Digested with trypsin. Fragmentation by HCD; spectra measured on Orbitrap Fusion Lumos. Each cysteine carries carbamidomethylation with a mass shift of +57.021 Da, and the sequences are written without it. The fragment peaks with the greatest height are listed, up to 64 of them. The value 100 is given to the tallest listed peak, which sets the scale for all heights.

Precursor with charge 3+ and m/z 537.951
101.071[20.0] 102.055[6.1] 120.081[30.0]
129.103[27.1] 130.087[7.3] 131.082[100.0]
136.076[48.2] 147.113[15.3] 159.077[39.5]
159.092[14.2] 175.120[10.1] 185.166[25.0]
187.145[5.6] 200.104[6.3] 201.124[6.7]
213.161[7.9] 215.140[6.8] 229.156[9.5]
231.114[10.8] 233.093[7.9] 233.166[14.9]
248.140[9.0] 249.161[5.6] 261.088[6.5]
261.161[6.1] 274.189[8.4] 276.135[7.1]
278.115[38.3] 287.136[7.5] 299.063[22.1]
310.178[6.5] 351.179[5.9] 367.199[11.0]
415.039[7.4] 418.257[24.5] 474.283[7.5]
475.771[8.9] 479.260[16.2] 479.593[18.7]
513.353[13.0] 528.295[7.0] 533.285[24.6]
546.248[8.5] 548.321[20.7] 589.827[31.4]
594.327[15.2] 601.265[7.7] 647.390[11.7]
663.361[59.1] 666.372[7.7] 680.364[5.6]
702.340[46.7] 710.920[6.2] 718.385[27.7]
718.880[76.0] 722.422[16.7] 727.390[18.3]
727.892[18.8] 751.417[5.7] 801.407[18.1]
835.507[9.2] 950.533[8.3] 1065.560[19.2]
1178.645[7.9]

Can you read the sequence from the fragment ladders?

Precursor m/z 537.951 at 3+ works out to 1610.831 Da neutral mass.

y series, C-terminal residue first, counted from water plus a proton (19.018):
y1 147.113: +128.095 = K
y2 310.178: +163.065 = Y
y3 367.199: +57.021 = G
y5 594.327: +227.128 = a gap (could be A + R, or L/I + N, or Q + V, in either order)
y6 722.422: +128.095 = K
y7 835.507: +113.085 = L/I
y8 950.533: +115.026 = D
y9 1065.560: +115.027 = D
y10 1178.645: +113.085 = L/I
Taking the last y ion from MH+ leaves 433.19 = an open gap

b ladder from the N-terminus, baseline proton = 1.007:
b2 159.077: +158.070 = a gap (could be A + S, or G + T, in either order)
b3 287.136: +128.059 = Q

Given the precursor mass, the b ion at 287.136 and the y ion at 1178.645 break bonds that are 147.06 apart: F

From these steps alone: {158.070}QFLDDLK{227.128}GYK. Leu and Ile weigh the same, so both are written L.

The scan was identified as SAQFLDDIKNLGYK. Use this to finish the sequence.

158.070 = SA (calculated 158.069)
227.128 = NL (calculated 227.127)
Whole peptide: calculated 1610.830 Da, measured 1610.831.

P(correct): 99%
Identified fragments:
147.11  y1
310.18  y2
367.20  y3
594.33  y5
722.42  y6
835.51  y7
418.26  y7(2+)
950.53  y8
475.77  y8(2+)
1065.56  y9
533.29  y9(2+)
1178.65  y10
589.83  y10(2+)
663.36  y11(2+)
727.39  y12(2+)
159.08  b2
287.14  b3
129.10  y1-H2O
130.09  y1-NH3
718.39  y12-H2O(2+)
718.88  y12-NH3(2+)
131.08  a2
200.10  int(AQ)
233.17  int(FL-CO)
248.14  int(QF-CO)
261.16  int(FL)
276.14  int(QF)
101.07  Q immonium
120.08  F immonium
136.08  Y immonium
727.89  y12(2+) iso1